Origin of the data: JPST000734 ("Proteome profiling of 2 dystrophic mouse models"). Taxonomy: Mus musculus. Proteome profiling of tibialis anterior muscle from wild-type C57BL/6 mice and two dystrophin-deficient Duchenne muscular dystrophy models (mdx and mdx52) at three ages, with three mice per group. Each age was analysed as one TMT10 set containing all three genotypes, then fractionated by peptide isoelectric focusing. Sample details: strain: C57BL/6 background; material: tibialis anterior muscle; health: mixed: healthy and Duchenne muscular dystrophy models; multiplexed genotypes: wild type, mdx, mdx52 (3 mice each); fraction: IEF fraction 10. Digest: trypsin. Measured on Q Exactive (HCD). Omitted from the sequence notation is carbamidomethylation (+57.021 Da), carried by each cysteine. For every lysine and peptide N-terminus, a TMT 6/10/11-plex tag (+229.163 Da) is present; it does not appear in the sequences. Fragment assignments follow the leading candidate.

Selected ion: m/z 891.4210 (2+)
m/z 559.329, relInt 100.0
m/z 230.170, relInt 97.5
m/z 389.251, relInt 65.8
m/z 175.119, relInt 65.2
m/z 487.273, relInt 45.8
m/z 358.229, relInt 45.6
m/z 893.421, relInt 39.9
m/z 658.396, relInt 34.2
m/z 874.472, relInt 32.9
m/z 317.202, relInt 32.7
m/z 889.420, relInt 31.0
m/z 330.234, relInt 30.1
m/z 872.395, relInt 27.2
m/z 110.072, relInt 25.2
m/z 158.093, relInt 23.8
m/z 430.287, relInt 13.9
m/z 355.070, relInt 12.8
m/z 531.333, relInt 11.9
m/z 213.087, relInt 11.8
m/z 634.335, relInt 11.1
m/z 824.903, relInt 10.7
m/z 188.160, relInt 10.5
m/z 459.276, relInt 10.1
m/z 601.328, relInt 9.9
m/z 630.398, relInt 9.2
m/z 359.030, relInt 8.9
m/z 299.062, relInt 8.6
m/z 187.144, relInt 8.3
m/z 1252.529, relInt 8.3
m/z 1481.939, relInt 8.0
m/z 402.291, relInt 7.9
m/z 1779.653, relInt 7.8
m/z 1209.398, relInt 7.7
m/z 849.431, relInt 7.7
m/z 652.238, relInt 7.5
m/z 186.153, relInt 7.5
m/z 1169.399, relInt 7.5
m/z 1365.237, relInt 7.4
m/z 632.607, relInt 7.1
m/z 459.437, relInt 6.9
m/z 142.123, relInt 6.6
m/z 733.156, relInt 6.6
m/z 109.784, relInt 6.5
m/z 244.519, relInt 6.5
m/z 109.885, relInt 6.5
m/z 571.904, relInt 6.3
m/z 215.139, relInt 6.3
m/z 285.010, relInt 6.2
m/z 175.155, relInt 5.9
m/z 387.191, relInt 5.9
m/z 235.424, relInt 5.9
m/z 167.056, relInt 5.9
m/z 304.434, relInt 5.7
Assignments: 158.093 -> y1-NH3, 175.119 -> y1, 187.144 -> internal LT-CO, 213.087 -> internal PD, 215.139 -> internal LT, 230.170 -> cleaved tag, 330.234 -> a1, 358.229 -> b1, 389.251 -> y3, 459.276 -> a2, 487.273 -> b2, 601.328 -> y5, 634.335 -> b3, 872.395 -> y7-NH3, 889.420 -> y7, 893.421 -> b6
Top hit: QEFGSDQCPDLTR
How sure: near certain, 99%
PTMs: only the fixed ones | Theoretical neutral mass: 1780.8253 Da | Matched intensity: 53% | Bonds covered: 7 of 12 | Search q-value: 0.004 | Protein match: Rho GTPase-activating protein 31 (Arhgap31, A6X8Z5) | Position in protein: 69-81 | Precursor neutral mass: 1780.827 Da